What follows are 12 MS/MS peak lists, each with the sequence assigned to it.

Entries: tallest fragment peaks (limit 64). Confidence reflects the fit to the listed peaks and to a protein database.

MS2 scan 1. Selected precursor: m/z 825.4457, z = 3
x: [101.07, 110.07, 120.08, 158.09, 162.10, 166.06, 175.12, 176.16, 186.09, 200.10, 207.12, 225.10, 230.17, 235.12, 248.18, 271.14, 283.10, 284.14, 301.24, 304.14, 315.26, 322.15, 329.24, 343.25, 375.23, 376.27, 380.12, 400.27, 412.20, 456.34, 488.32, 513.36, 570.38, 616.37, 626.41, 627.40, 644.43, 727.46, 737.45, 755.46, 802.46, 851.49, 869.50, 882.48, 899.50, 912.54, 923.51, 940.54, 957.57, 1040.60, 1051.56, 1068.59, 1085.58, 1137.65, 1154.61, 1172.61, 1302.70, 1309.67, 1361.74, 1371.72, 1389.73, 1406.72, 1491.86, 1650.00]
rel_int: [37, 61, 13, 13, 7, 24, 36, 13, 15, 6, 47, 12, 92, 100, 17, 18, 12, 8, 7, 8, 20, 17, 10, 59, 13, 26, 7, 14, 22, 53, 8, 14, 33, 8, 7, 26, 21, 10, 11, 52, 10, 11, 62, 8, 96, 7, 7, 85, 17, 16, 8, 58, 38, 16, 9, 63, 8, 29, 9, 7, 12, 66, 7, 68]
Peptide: [+229.1629]-IINGQNAQPHSWPWQISLR
Estimated confidence: confident
Modified residues: a TMT 6/10/11-plex tag on the N-terminus
Order not fixed by the main ion series: S17-L18
Peak annotations: 101.07 immonium Q, 110.07 immonium H, 158.09 y1-NH3, 175.12 y1, 186.09 int(GQ), 200.10 int(AQ), 207.12 int(PH-CO), 225.10 int(HS), 230.17 intact tag, 235.12 int(PH), 284.14 int(WP), 304.14 int(PHS-H2O), 315.26 a1, 322.15 int(PHS), 343.25 b1, 375.23 y3, 412.20 int(PWQ), 456.34 b2, 488.32 y4, 570.38 b3, 616.37 y5, 627.40 b4, 727.46 a5, 737.45 b5-H2O, 755.46 b5, 802.46 y6, 851.49 b6-H2O, 869.50 b6, 882.48 y7-NH3, 899.50 y7, 912.54 a7, 923.51 b7-NH3, 940.54 b7, 1040.60 a8, 1051.56 b8-NH3, 1068.59 b8, 1085.58 y8, 1154.61 y9-H2O, 1172.61 y9, 1302.70 b10, 1309.67 y10, 1361.74 a11, 1371.72 b11-H2O, 1389.73 b11, 1406.72 y11

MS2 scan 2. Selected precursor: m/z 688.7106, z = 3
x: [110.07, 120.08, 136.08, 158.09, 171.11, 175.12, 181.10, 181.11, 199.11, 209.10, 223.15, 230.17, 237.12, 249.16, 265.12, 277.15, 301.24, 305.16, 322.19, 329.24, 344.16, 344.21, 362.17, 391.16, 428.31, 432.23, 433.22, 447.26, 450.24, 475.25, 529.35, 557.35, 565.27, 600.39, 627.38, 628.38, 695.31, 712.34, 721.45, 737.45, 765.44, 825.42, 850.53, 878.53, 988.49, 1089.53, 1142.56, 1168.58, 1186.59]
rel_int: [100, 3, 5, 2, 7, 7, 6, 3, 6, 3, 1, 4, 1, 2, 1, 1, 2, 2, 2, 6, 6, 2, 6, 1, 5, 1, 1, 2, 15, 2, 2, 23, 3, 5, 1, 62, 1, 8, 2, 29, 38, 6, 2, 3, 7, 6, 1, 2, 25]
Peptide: [+229.1629]-VVEAHIPTYIFDQFR
Estimated confidence: confident
Modified residues: a TMT 6/10/11-plex tag on the N-terminus
Protein: WASH complex subunit strumpellin (NEMVEDRAFT_v1g176303, A7T1T2)
Protein positions: 665-679
Organism: Nematostella vectensis
Order not fixed by the main ion series: none
Peak annotations: 110.07 immonium H, 120.08 immonium F, 136.08 immonium Y, 158.09 y1-NH3, 171.11 int(PT-CO), 175.12 y1, 181.10 int(PT-H2O), 181.11 int(AH-CO), 199.11 int(PT), 209.10 int(AH), 230.17 intact tag, 237.12 int(TY-CO), 249.16 int(YI-CO), 265.12 int(TY), 277.15 int(YI), 301.24 a1, 305.16 y2-NH3, 322.19 y2, 329.24 b1, 344.16 int(PTY-H2O), 362.17 int(PTY), 391.16 int(FDQ), 428.31 b2, 432.23 y3-H2O, 433.22 y3-NH3, 450.24 y3, 475.25 int(IPTY), 529.35 a3, 557.35 b3, 565.27 y4, 600.39 a4, 628.38 b4, 695.31 y5-NH3, 712.34 y5, 737.45 a5, 765.44 b5, 825.42 y6, 850.53 a6, 878.53 b6, 988.49 y7, 1089.53 y8, 1168.58 y9-H2O, 1186.59 y9

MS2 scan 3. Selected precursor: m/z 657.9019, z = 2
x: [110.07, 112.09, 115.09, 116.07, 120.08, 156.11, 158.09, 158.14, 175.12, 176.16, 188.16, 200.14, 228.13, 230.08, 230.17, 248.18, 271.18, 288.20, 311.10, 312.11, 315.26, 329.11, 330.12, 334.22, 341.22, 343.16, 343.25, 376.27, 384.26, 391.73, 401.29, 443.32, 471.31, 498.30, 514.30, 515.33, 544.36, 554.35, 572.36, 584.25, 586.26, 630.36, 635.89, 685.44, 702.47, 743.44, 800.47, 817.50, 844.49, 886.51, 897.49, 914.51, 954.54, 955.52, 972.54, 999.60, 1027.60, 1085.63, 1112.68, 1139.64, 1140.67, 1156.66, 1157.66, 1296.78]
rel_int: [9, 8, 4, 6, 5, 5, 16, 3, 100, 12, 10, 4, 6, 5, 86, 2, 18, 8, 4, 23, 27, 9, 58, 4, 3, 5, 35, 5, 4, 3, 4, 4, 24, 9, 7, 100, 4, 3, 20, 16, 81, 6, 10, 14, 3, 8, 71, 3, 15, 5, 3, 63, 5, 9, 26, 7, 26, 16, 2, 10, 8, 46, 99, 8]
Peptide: [+229.1629]-LQTLDNLLR
Estimated confidence: confident
Modified residues: a TMT 6/10/11-plex tag on the N-terminus
Protein: Uncharacterized protein (NEMVEDRAFT_v1g111040, A7SAK3)
Protein positions: 746-754
Organism: Nematostella vectensis
Order not fixed by the main ion series: none
Peak annotations: 112.09 immonium R-NH3, 158.09 y1-NH3, 175.12 y1, 200.14 int(NL-CO), 228.13 int(NL), 230.08 int(DN), 230.17 intact tag, 271.18 y2-NH3, 288.20 y2, 315.26 a1, 341.22 int(NLL), 343.16 int(LDN), 343.25 b1, 384.26 y3-NH3, 401.29 y3, 443.32 a2, 471.31 b2, 498.30 y4-NH3, 515.33 y4, 544.36 a3, 554.35 b3-H2O, 572.36 b3, 630.36 y5, 685.44 b4, 743.44 y6, 800.47 b5, 844.49 y7, 886.51 a6, 897.49 b6-NH3, 914.51 b6, 954.54 y8-H2O, 955.52 y8-NH3, 972.54 y8, 999.60 a7, 1027.60 b7, 1140.67 b8

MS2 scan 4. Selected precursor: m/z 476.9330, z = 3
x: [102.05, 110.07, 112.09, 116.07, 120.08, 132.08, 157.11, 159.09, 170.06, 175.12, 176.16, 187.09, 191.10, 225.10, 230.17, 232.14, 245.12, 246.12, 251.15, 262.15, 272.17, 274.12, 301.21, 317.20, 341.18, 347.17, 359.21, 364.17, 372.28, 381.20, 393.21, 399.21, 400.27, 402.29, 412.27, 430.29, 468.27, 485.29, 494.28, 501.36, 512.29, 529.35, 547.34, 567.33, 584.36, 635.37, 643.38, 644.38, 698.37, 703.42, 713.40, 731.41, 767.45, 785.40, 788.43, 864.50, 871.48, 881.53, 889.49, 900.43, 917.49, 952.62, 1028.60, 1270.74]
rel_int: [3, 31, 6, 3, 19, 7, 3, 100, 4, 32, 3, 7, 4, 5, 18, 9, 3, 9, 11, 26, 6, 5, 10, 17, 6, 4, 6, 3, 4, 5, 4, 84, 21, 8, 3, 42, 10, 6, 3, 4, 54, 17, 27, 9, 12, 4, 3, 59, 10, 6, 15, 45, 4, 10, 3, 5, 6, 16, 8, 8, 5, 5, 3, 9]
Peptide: [+229.1629]-SLVDSWLHSR
Estimated confidence: confident
Modified residues: a TMT 6/10/11-plex tag on the N-terminus
Protein: Phosphodiesterase (NEMVEDRAFT_v1g110219, A7S9Q1)
Protein positions: 35-44
Organism: Nematostella vectensis
Order not fixed by the main ion series: none
Peak annotations: 110.07 immonium H, 112.09 immonium R-NH3, 157.11 y1-H2O, 159.09 immonium W, 175.12 y1, 191.10 y3-H2O²⁺, 225.10 int(HS), 230.17 intact tag, 245.12 y2-NH3, 246.12 int(SW-CO), 251.15 int(LH), 262.15 y2, 274.12 int(SW), 317.20 b1, 341.18 y5-NH3²⁺, 381.20 y3-H2O, 393.21 y6²⁺, 399.21 y3, 402.29 a2, 412.27 b2-H2O, 430.29 b2, 494.28 y4-H2O, 501.36 a3, 512.29 y4, 529.35 b3, 644.38 b4, 698.37 y5, 703.42 a5, 713.40 b5-H2O, 731.41 b5, 785.40 y6, 889.49 a6, 900.43 y7, 917.49 b6

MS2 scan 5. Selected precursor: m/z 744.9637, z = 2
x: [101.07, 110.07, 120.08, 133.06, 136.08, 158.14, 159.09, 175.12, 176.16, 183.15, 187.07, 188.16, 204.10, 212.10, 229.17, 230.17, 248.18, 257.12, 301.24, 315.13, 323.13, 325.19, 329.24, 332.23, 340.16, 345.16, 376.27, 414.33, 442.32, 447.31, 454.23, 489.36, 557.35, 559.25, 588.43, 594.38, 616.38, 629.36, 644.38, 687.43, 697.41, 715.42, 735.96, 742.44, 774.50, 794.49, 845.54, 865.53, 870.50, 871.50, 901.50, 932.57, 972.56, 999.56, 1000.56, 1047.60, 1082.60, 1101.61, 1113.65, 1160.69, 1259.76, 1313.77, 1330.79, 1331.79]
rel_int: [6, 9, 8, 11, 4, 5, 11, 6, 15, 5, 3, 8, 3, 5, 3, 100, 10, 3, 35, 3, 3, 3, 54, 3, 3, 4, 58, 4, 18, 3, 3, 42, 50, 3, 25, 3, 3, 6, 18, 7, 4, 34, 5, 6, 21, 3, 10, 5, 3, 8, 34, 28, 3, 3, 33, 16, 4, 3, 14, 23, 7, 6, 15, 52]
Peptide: [+229.1629]-VIDSAWVIK[+229.1629]
Estimated confidence: confident
Modified residues: a TMT 6/10/11-plex tag on the N-terminus and a TMT 6/10/11-plex tag on K9
Protein: Purple acid phosphatase (NEMVEDRAFT_v1g185711, A7S4Y2)
Protein positions: 378-386
Organism: Nematostella vectensis
Order not fixed by the main ion series: none
Peak annotations: 159.09 immonium W, 230.17 intact tag, 301.24 a1, 329.24 b1, 345.16 int(SAW), 376.27 y1, 414.33 a2, 442.32 b2, 489.36 y2, 557.35 b3, 588.43 y3, 616.38 a4, 644.38 b4, 697.41 b5-H2O, 715.42 b5, 735.96 precursor-H2O²⁺, 774.50 y4, 845.54 y5, 901.50 b6, 932.57 y6, 972.56 a7, 1000.56 b7, 1047.60 y7, 1113.65 b8, 1160.69 y8

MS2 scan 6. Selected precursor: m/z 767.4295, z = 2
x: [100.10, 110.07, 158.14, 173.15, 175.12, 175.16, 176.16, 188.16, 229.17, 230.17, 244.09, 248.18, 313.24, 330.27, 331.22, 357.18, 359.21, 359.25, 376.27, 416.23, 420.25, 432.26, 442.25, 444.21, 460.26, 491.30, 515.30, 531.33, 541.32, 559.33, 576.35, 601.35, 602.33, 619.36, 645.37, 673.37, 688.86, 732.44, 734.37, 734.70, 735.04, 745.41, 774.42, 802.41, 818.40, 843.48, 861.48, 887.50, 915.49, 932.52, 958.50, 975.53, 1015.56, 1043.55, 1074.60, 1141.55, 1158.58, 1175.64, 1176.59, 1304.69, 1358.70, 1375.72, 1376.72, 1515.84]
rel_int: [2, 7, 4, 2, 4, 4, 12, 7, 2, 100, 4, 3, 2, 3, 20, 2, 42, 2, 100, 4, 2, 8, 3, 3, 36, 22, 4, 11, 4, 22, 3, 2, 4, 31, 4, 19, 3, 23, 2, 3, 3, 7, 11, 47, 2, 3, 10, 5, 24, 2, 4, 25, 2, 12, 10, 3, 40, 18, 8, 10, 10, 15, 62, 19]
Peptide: [+229.1629]-ETVNEIQDK[+229.1629]
Estimated confidence: confident
Modified residues: a TMT 6/10/11-plex tag on the N-terminus and a TMT 6/10/11-plex tag on K9
Protein: Glycogen [starch] synthase (NEMVEDRAFT_v1g164483, A7RZD4)
Protein positions: 381-389
Organism: Nematostella vectensis
Order not fixed by the main ion series: none
Peak annotations: 230.17 intact tag, 244.09 int(NE), 331.22 a1, 357.18 int(NEI), 359.21 b1, 359.25 y1-NH3, 376.27 y1, 432.26 a2, 442.25 b2-H2O, 444.21 int(TVNE), 460.26 b2, 491.30 y2, 531.33 a3, 541.32 b3-H2O, 559.33 b3, 601.35 y3-H2O, 602.33 y3-NH3, 619.36 y3, 645.37 a4, 673.37 b4, 732.44 y4, 774.42 a5, 802.41 b5, 843.48 y5-H2O, 861.48 y5, 887.50 a6, 915.49 b6, 958.50 y6-NH3, 975.53 y6, 1015.56 a7, 1043.55 b7, 1074.60 y7, 1141.55 b8-NH3, 1158.58 b8, 1175.64 y8

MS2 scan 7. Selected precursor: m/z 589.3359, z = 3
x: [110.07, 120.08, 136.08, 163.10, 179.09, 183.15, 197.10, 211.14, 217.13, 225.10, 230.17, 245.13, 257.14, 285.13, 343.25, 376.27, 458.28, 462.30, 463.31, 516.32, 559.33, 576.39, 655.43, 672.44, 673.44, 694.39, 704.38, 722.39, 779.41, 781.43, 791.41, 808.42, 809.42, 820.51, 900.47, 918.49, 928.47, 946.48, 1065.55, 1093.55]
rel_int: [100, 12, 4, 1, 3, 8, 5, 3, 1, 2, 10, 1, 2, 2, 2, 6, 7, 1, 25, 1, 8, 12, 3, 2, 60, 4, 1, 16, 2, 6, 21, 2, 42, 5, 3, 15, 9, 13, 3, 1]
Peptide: [+229.1629]-LDTYSHFPLSK[+229.1629]
Estimated confidence: confident
Modified residues: a TMT 6/10/11-plex tag on the N-terminus and a TMT 6/10/11-plex tag on K11
Protein: Fibrinogen C-terminal domain-containing protein (NEMVEDRAFT_v1g248548, A7T1U4)
Protein positions: 215-225
Organism: Nematostella vectensis
Order not fixed by the main ion series: none
Peak annotations: 110.07 immonium H, 120.08 immonium F, 136.08 immonium Y, 183.15 int(PL-CO), 197.10 int(SH-CO), 211.14 int(PL), 217.13 int(FP-CO), 225.10 int(SH), 230.17 intact tag, 245.13 int(FP), 257.14 int(HF-CO), 285.13 int(HF), 343.25 b1, 376.27 y1, 458.28 b2, 463.31 y2, 559.33 b3, 576.39 y3, 655.43 y4-H2O, 673.44 y4, 694.39 a4, 704.38 b4-H2O, 722.39 b4, 781.43 a5, 791.41 b5-H2O, 809.42 b5, 820.51 y5, 918.49 a6, 928.47 b6-H2O, 946.48 b6, 1065.55 a7, 1093.55 b7

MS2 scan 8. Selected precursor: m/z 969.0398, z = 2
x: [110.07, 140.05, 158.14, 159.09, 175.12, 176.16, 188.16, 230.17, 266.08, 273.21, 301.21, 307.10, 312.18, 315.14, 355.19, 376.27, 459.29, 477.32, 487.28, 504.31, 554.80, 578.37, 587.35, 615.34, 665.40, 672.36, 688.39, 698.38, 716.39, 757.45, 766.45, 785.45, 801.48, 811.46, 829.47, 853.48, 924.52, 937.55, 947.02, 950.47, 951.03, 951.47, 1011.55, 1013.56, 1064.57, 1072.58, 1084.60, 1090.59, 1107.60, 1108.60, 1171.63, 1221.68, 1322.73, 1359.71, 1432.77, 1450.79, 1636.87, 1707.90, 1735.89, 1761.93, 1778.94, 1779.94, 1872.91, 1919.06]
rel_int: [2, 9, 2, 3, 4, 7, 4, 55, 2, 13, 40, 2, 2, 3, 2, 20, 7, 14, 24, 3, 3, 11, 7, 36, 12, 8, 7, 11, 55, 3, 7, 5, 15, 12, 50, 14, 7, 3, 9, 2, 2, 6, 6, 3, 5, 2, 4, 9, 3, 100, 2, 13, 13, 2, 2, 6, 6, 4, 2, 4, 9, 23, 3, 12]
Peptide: [+229.1629]-AWQTLPSASTSTTK[+229.1629]
Estimated confidence: confident
Modified residues: a TMT 6/10/11-plex tag on the N-terminus and a TMT 6/10/11-plex tag on K14
Protein: Vacuolar protein-sorting-associated protein 36 (NEMVEDRAFT_v1g87710, A7RNF5)
Protein positions: 135-148
Organism: Nematostella vectensis
Order not fixed by the main ion series: none
Peak annotations: 159.09 immonium W, 230.17 intact tag, 273.21 a1, 301.21 b1, 315.14 int(WQ), 376.27 y1, 459.29 a2, 477.32 y2, 487.28 b2, 554.80 y9²⁺, 578.37 y3, 587.35 a3, 615.34 b3, 665.40 y4, 688.39 a4, 698.38 b4-H2O, 716.39 b4, 766.45 y5, 801.48 a5, 811.46 b5-H2O, 829.47 b5, 853.48 y6, 924.52 y7, 1011.55 y8, 1013.56 b7, 1084.60 b8, 1090.59 y9-H2O, 1108.60 y9, 1171.63 b9, 1221.68 y10, 1322.73 y11, 1359.71 b11, 1432.77 y12-H2O, 1450.79 y12, 1636.87 y13

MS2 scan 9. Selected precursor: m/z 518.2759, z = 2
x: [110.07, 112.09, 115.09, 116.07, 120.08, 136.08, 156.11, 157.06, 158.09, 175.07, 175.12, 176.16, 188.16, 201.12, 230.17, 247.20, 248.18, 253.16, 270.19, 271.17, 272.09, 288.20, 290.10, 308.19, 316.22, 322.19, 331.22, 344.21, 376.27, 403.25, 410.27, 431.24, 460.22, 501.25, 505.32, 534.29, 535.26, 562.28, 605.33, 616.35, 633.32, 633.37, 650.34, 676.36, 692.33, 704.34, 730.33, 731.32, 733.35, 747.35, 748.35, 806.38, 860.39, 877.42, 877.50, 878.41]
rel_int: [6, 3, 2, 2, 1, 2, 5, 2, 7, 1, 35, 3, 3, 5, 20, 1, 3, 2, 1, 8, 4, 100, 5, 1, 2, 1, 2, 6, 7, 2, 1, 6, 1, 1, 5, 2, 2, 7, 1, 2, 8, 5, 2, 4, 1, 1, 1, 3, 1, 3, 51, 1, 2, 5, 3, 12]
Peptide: [+229.1629]-NSMADIR
Estimated confidence: fairly confident
Modified residues: a TMT 6/10/11-plex tag on the N-terminus
Protein: VWFA domain-containing protein (NEMVEDRAFT_v1g207953, A7S7E3)
Protein positions: 6205-6211
Organism: Nematostella vectensis
Order not fixed by the main ion series: none
Peak annotations: 112.09 immonium R-NH3, 158.09 y1-NH3, 175.12 y1, 230.17 intact tag, 270.19 y2-H2O, 271.17 y2-NH3, 288.20 y2, 316.22 a1, 344.21 b1, 403.25 a2, 431.24 b2, 534.29 a3, 562.28 b3, 605.33 a4, 633.32 b4, 692.33 y6, 730.33 b5-H2O, 731.32 b5-NH3, 748.35 b5

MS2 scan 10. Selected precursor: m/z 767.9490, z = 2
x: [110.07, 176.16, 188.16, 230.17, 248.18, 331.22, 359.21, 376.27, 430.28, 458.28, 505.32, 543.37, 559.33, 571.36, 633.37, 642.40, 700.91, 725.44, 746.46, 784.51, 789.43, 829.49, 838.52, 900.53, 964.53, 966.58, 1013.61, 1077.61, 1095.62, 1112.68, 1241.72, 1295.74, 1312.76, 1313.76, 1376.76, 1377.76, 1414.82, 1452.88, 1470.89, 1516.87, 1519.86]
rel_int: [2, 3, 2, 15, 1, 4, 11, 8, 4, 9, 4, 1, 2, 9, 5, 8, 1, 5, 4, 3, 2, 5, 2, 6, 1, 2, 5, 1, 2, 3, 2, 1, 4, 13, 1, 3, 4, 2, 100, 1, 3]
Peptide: [+229.1629]-EVLAM[+15.9949]IQEK[+229.1629]
Estimated confidence: confident
Modified residues: a TMT 6/10/11-plex tag on the N-terminus, oxidation on M5 and a TMT 6/10/11-plex tag on K9
Protein: Spectrin beta chain (NEMVEDRAFT_v1g165235, A7S1C0)
Protein positions: 1796-1804
Organism: Nematostella vectensis
Order not fixed by the main ion series: none
Peak annotations: 230.17 intact tag, 331.22 a1, 359.21 b1, 376.27 y1, 430.28 a2, 458.28 b2, 505.32 y2, 543.37 a3, 571.36 b3, 633.37 y3, 642.40 b4, 725.44 b5-CH4SO, 746.46 y4, 789.43 b5, 829.49 y5-CH4SO, 838.52 b6-CH4SO, 900.53 y6-CH4SO, 964.53 y6, 966.58 b7-CH4SO, 1013.61 y7-CH4SO, 1077.61 y7, 1095.62 b8-CH4SO, 1112.68 y8-CH4SO

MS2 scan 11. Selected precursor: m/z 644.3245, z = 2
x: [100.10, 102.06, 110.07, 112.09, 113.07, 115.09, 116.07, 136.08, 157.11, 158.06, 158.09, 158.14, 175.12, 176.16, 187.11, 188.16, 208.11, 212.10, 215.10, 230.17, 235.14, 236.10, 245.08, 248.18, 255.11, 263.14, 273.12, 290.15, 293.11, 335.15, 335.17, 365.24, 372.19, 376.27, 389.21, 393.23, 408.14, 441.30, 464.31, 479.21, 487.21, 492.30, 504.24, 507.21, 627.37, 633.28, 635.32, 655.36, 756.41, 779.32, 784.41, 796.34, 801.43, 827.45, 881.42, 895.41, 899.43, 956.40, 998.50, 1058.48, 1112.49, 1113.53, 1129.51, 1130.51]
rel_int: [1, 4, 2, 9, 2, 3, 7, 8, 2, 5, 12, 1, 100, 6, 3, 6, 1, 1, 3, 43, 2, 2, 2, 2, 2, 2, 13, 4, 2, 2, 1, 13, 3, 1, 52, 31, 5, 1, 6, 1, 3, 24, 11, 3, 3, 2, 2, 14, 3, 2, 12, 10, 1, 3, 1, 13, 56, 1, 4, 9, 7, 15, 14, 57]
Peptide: [+229.1629]-YVYEDVDR
Estimated confidence: confident
Modified residues: a TMT 6/10/11-plex tag on the N-terminus
Protein: Reticulocalbin-3 (NEMVEDRAFT_v1g174458, A7SUH8)
Protein positions: 105-112
Organism: Nematostella vectensis
Order not fixed by the main ion series: none
Peak annotations: 102.06 immonium E, 112.09 immonium R-NH3, 136.08 immonium Y, 157.11 y1-H2O, 158.09 y1-NH3, 175.12 y1, 187.11 int(DV-CO), 215.10 int(DV), 230.17 intact tag, 235.14 int(VY-CO), 245.08 int(ED), 263.14 int(VY), 273.12 y2-NH3, 290.15 y2, 293.11 int(YE), 365.24 a1, 372.19 y3-NH3, 389.21 y3, 393.23 b1, 408.14 int(YED), 464.31 a2, 487.21 y4-NH3, 492.30 b2, 504.24 y4, 507.21 int(VYED), 627.37 a3, 633.28 y5, 635.32 precursor-H2O²⁺, 655.36 b3, 756.41 a4, 779.32 y6-NH3, 784.41 b4, 796.34 y6, 881.42 b5-H2O, 895.41 y7, 899.43 b5, 998.50 b6, 1113.53 b7

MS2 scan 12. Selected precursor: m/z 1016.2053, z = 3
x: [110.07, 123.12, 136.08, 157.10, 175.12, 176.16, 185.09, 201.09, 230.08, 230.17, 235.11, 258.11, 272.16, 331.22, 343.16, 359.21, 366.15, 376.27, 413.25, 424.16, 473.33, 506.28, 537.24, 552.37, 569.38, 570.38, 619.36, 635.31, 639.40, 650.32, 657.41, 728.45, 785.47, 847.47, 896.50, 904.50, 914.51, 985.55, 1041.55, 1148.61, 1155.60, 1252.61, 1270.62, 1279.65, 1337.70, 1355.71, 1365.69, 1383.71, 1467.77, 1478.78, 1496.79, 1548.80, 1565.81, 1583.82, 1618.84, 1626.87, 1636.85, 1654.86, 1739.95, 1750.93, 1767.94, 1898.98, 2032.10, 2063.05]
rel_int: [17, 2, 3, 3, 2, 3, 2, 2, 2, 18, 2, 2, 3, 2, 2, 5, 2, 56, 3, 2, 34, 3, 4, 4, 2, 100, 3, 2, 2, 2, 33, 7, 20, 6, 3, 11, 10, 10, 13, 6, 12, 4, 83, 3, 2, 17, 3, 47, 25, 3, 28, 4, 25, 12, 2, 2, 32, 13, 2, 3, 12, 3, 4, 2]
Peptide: [+229.1629]-EFLDLGHNDLISALMYAEGASPPK[+229.1629]
Estimated confidence: confident
Modified residues: a TMT 6/10/11-plex tag on the N-terminus and a TMT 6/10/11-plex tag on K24
Protein: CS domain-containing protein (NEMVEDRAFT_v1g245344, A7SHP9)
Protein positions: 144-167
Organism: Nematostella vectensis
Order not fixed by the main ion series: D4-L5
Peak annotations: 110.07 immonium H, 136.08 immonium Y, 157.10 int(SP-CO), 185.09 int(SP), 201.09 int(AE), 230.08 int(ND), 230.17 intact tag, 235.11 int(YA), 258.11 int(AEG), 272.16 int(ISA), 331.22 a1, 343.16 int(NDL), 359.21 b1, 366.15 int(MYA), 376.27 y1, 424.16 int(GHND), 473.33 y2, 506.28 b2, 552.37 y3-H2O, 570.38 y3, 619.36 b3, 639.40 y4-H2O, 657.41 y4, 728.45 y5, 785.47 y6, 847.47 b5, 896.50 y7-H2O, 904.50 b6, 914.51 y7, 985.55 y8, 1041.55 b7, 1148.61 y9, 1155.60 b8, 1252.61 b9-H2O, 1270.62 b9, 1279.65 y10, 1355.71 a10, 1365.69 b10-H2O, 1383.71 b10, 1478.78 b11-H2O, 1496.79 b11, 1565.81 b12-H2O, 1583.82 b12, 1626.87 a13, 1636.85 b13-H2O, 1654.86 b13, 1739.95 a14, 1767.94 b14, 1898.98 b15

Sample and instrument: Material from Nematostella vectensis was analysed. The digesting enzyme was trypsin. What were the spectra measured on? Q Exactive.